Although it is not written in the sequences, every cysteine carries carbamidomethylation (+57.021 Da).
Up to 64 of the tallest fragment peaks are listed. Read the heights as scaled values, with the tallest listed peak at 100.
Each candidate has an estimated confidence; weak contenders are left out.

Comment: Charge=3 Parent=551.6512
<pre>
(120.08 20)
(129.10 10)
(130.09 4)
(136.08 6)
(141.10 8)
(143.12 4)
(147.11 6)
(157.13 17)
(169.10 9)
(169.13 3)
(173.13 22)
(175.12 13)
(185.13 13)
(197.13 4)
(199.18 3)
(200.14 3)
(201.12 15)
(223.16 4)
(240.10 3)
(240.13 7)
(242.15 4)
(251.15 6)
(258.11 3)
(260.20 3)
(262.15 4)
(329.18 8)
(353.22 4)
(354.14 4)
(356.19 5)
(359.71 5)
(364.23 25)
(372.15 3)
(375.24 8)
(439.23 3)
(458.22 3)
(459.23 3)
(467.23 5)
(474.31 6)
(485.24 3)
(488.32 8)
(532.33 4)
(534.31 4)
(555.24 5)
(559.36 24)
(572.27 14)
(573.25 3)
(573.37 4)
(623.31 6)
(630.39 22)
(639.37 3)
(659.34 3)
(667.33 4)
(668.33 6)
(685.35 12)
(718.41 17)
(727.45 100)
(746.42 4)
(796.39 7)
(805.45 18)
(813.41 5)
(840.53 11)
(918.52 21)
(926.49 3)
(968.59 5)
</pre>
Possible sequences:
- SLEQNIQLPAALLSR (near certain)
PTMs: none; Calculated monoisotopic mass: 1651.9257 Da; Precursor mass error: +3.7 ppm; Cleavages seen: 12 of 14; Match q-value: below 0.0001; From protein: DNA replication licensing factor MCM7 (MCM7, P33993); Position in protein: 500-514; Species: Homo sapiens; Order taken from the database: S1-L2, E3-Q4
Marked peaks:
175.12,y(1) +R
262.15,y(2) +S
375.24,y(3) +L
488.32,y(4) +L
559.36,y(5) +A
630.39,y(6) +A
727.45,y(7) +P
364.23,y(7)^2
840.53,y(8) +L
968.59,y(9) +Q
201.12,b(2) +SL
458.22,b(4) +EQ
572.27,b(5) +N
685.35,b(6) +I
813.41,b(7) +Q
926.49,b(8) +L
555.24,b(5)-17
668.33,b(6)-17
796.39,b(7)-17
173.13,a(2)
141.10,internal PA-28
157.13,internal AL-28
169.10,internal PA
185.13,internal AL
240.10,internal EQ-18
240.13,internal PAA
242.15,internal IQ
258.11,internal EQ
353.22,internal LPAA
354.14,internal EQN-18
356.19,internal QNI
372.15,internal EQN
485.24,internal LEQN

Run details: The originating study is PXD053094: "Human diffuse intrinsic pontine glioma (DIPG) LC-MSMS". Species sampled: Homo sapiens. Sample details: material: anti-Flag immunoprecipitate from whole-cell lysate; extract: Flag affinity pull-down, SDS-PAGE gel bands. The enzyme used for digestion was trypsin. Peptides were fragmented with HCD and the spectra were recorded on Q Exactive HF.